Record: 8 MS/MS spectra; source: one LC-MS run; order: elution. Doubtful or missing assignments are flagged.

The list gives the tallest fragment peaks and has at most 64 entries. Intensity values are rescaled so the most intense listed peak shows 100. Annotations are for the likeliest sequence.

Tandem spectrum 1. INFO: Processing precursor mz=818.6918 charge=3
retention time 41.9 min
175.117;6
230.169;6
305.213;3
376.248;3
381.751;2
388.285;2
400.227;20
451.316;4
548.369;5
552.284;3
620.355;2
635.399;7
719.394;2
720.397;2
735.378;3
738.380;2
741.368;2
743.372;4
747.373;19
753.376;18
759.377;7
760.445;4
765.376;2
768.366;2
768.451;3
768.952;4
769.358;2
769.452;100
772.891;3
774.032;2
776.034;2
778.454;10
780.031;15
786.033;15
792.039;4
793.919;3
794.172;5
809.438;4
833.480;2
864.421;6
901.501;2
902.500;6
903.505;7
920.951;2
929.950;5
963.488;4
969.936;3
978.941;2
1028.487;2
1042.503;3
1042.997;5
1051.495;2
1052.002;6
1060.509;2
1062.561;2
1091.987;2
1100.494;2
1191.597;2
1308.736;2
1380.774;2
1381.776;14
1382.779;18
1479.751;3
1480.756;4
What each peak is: 175.117 = y1 +R, 400.227 = y3 +PQ, 620.355 = b3 +(tmtpro)-SID, 735.378 = b4 +D, 864.421 = b5 +E, 963.488 = b6 +V, 1062.561 = b7 +V, 1191.597 = b8 +E, 738.380 = b10^2 +QR, 772.891 = b11-98^2, 978.941 = b15-98^2, 786.033 = prec-98^3, 305.213 = intact tag
First choice: (tmtpro)-SIDDEVVEQRS(ph)GSST(ph)PQR, 45%; or (tmtpro)-SIDDEVVEQRS(ph)GS(ph)STPQR, 10%; or (tmtpro)-SIDDEVVEQRS(ph)GSS(ph)TPQR, 10%; or (tmtpro)-SIDDEVVEQRSGSS(ph)T(ph)PQR, 10%

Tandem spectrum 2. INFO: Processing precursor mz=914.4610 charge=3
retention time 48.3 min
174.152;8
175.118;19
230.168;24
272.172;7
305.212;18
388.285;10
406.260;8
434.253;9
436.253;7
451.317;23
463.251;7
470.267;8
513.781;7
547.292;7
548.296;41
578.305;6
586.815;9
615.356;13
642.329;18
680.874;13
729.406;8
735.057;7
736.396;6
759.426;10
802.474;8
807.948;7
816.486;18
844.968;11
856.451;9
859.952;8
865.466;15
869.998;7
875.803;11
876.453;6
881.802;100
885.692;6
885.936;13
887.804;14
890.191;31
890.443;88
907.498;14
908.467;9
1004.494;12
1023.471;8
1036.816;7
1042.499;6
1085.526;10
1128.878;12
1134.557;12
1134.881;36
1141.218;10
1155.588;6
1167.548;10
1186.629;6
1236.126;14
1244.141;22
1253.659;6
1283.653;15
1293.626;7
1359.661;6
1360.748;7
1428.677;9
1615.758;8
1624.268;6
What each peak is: 175.118 = y1 +R, 759.426 = y6, 1023.471 = y8 +PS(ph), 802.474 = b4, 470.267 = b5^2 +H, 513.781 = b6^2 +S, 1155.588 = b7 +E, 578.305 = b7^2, 1283.653 = b8 +Q, 642.329 = b8^2, 859.952 = b12^2, 463.251 = y8-98^2, 1360.748 = y12-98, 680.874 = y12-98^2, 881.802 = prec-98^3, 908.467 = prec-18^3, 436.253 = int QPPL, 305.212 = intact tag
First choice: (tmtpro)-LQQQHSEQPPLQPS(ph)PVMTRR, 85%
PTMs: a TMTpro tag on the N-terminus and phosphorylation on S14
Chemical formula: C108[13C]7H191N34[15N]2O37PS
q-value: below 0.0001
Organism: Homo sapiens
Order not shown by the fragments: L1-Q4, P9-Q12, P13-S14, P15-R19

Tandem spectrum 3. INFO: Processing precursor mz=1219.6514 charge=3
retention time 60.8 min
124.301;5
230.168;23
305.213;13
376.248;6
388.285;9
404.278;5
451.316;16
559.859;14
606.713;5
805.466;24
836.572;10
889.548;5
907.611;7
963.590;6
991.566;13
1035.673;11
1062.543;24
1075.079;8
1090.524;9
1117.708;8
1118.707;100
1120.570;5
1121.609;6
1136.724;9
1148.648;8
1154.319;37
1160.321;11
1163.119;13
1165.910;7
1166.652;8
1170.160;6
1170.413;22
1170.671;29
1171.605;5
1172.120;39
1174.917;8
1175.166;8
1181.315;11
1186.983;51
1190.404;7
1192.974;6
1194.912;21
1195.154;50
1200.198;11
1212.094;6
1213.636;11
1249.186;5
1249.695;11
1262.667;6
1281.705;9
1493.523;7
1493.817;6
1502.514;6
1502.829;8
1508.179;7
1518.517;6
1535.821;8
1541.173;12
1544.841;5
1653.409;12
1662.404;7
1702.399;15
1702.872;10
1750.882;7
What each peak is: 451.316 = y1 +K(tmtpro), 805.466 = y4 +PQE, 1062.543 = y6 +PC(cam), 404.278 = b1 +(tmtpro)-V, 836.572 = b2 +K(tmtpro), 907.611 = b3 +A, 1035.673 = b4 +Q, 1075.079 = y15-98^2, 1172.120 = y17-98^2, 1212.094 = y17-18^2, 1118.707 = b5-98, 559.859 = b5-98^2, 1249.186 = b16-98^2, 1186.983 = prec-98^3, 1213.636 = prec-18^3, 305.213 = intact tag, 1249.695 = b16-98^2 13C
First choice: (tmtpro)-VK(tmtpro)AQT(ph)PPGPSLSGSK(tmtpro)S(ph)PC(cam)PQEK(tmtpro), 45%; or (tmtpro)-VK(tmtpro)AQT(ph)PPGPS(ph)LSGSK(tmtpro)SPC(cam)PQEK(tmtpro), 15%; or (tmtpro)-VK(tmtpro)AQT(ph)PPGPSLS(ph)GSK(tmtpro)SPC(cam)PQEK(tmtpro), 15%; or (tmtpro)-VK(tmtpro)AQT(ph)PPGPSLSGS(ph)K(tmtpro)SPC(cam)PQEK(tmtpro), 10%
Organism: Homo sapiens

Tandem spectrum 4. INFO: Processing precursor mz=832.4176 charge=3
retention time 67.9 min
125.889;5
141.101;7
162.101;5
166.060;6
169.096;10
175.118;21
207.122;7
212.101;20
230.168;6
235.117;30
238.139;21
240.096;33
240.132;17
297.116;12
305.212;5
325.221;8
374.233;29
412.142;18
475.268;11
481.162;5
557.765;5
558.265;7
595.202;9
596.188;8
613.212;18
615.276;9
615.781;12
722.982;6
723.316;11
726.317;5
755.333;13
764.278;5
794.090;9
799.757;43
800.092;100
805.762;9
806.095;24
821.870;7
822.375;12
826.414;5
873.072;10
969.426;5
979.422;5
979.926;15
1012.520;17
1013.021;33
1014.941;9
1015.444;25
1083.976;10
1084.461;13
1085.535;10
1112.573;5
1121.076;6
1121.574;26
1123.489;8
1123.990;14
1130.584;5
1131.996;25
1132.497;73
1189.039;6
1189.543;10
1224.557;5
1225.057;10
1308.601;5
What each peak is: 175.118 = y1 +R, 475.268 = y4 +GSR, 238.139 = y4^2, 1012.520 = y21^2, 969.426 = b8, 1085.535 = y10-17, 799.757 = prec-98^3, 826.414 = prec-18^3, 305.212 = intact tag, 800.092 = prec-98^3 13C, 1013.021 = y21^2 13C
First choice: (tmtpro)-S(ph)PSGGAAGPLLTPSQSLDGSRR, 60%

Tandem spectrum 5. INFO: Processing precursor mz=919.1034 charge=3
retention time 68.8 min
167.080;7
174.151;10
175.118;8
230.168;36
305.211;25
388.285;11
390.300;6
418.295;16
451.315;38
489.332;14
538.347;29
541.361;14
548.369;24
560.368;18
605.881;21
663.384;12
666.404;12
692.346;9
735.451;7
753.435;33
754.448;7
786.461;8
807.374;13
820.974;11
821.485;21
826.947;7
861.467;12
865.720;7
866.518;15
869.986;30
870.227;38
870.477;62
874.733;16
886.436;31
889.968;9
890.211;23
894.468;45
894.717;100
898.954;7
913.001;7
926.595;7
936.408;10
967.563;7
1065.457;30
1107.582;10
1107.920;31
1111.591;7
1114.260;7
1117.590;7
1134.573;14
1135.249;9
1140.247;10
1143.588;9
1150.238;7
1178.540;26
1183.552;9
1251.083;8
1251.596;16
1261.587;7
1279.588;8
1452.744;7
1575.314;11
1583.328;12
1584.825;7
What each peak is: 451.315 = y1 +K(tmtpro), 538.347 = y2 +S, 666.404 = y3 +Q, 753.435 = y4 +S, 866.518 = y5 +L, 967.563 = y6 +T, 692.346 = b4, 807.374 = b5 +D, 936.408 = b6 +E, 1065.457 = b7 +E, 1178.540 = b8 +L, 1279.588 = b9 +T, 1251.596 = a9, 886.436 = prec-98^3, 305.211 = intact tag
First choice: (tmtpro)-NSADDEELTNDS(ph)LTLSQSK(tmtpro), 95%
PTMs: a TMTpro tag on the N-terminus, phosphorylation on S12 and a TMTpro tag on K19
Chemical formula: C98[13C]14H186N25[15N]4O48P
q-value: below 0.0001
Order not shown by the fragments: N1-D4, N10-L13

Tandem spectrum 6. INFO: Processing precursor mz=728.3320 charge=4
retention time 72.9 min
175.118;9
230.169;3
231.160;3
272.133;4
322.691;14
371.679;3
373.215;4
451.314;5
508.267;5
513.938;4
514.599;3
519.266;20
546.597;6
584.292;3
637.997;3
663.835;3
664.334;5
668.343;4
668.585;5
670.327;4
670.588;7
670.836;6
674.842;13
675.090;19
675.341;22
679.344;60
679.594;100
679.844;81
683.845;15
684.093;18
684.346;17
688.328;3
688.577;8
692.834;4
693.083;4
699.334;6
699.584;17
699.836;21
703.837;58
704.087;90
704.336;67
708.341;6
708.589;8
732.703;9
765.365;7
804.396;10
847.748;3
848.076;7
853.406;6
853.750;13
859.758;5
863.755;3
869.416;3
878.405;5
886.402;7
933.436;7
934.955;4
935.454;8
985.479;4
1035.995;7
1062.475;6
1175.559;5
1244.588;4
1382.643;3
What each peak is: 175.118 = y1 +R, 519.266 = y4 +MVN, 804.396 = y7 +GLD, 933.436 = y8 +E, 1062.475 = y9 +E, 1175.559 = y10 +L, 231.160 = b1^2 +(tmtpro)-R, 371.679 = b3^2 +NS(ph), 272.133 = y2-17, 1244.588 = y11-98, 878.405 = y15-98^2, 934.955 = y16-98^2, 985.479 = y17-98^2, 1035.995 = y18-98^2, 322.691 = b3-98^2, 373.215 = b4-98^2, 703.837 = prec-98^4, 704.087 = prec-98^4 13C, 704.336 = prec-98^4 13C2, 935.454 = y16-98^2 13C
First choice: (tmtpro)-RNS(ph)TTIMSRHS(ph)LEEGLDMVNR, 75%; or (tmtpro)-RNS(ph)TTIMS(ph)RHSLEEGLDMVNR, 20%
Organism: Homo sapiens

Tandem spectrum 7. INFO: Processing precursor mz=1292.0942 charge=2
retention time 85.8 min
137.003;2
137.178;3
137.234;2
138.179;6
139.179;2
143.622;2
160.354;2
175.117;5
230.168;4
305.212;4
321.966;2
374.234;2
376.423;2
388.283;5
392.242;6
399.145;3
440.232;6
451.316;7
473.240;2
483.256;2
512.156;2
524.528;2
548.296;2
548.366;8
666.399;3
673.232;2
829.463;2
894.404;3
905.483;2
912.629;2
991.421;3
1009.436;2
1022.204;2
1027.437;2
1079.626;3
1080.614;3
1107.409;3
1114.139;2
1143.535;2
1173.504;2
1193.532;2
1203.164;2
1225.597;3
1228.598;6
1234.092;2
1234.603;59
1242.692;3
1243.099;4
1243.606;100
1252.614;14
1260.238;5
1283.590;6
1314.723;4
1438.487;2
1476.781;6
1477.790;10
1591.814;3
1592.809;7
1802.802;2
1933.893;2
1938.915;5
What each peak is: 175.117 = y1 +R, 440.232 = y3 +HQ, 666.399 = y5 +LL, 1079.626 = y9, 1242.692 = y10 +Y, 1476.781 = y12 +YA, 1591.814 = y13 +D, 392.242 = b1 +(tmtpro)-S, 1107.409 = b8, 548.296 = b3-98, 894.404 = b7-98, 1009.436 = b8-98, 1243.099 = prec-98^2, 1283.590 = prec-17^2, 305.212 = intact tag, 1477.790 = y12 13C
First choice: (tmtpro)-SSS(ph)SGSDDYAYTQALLLHQR, 40%; or (tmtpro)-SS(ph)SSGSDDYAYTQALLLHQR, 30%; or (tmtpro)-S(ph)SSSGSDDYAYTQALLLHQR, 15%

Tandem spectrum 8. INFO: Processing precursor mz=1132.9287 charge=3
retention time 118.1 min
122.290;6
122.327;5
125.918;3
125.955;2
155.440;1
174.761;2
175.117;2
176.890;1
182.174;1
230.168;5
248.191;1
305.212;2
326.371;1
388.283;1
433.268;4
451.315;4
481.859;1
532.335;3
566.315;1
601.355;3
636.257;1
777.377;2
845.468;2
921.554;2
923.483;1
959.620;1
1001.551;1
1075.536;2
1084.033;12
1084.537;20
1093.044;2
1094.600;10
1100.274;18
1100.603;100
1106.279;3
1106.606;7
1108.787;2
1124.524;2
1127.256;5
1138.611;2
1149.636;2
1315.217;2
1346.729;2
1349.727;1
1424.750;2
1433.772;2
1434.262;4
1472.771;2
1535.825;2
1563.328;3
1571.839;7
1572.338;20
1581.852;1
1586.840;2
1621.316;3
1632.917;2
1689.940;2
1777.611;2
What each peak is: 451.315 = y1 +K(tmtpro), 921.554 = y6, 1632.917 = y12, 1689.940 = y13 +G, 845.468 = y13^2, 1149.636 = y19^2, 1349.727 = y23^2, 433.268 = b1 +(tmtpro)-Q, 532.335 = b2 +V, 1433.772 = y25-98^2, 601.355 = b3-98, 1001.551 = b7-98, 1138.611 = b8-98, 1424.750 = b25-98^2, 1100.274 = prec-98^3, 1127.256 = prec-17^3, 305.212 = intact tag, 1434.262 = y25-98^2 13C
First choice: (tmtpro)-QVS(ph)ASELHTSGILGPETLRDLAQGTK(tmtpro), 80%; or (tmtpro)-QVSAS(ph)ELHTSGILGPETLRDLAQGTK(tmtpro), 5%

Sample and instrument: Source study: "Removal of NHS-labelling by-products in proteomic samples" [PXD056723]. Organisms in this study: Homo sapiens and Bos taurus. Experimental condition: strain: Expi293; material: cell line tryptic peptides; treatment: pooled quench conditions; extract: phosphopeptide enriched (Zr IMAC); pooled channels: Tris, hydroxylamine, methylamine quench. The digesting enzyme was trypsin. MS instrument: Orbitrap Ascend | fragmentation: HCD.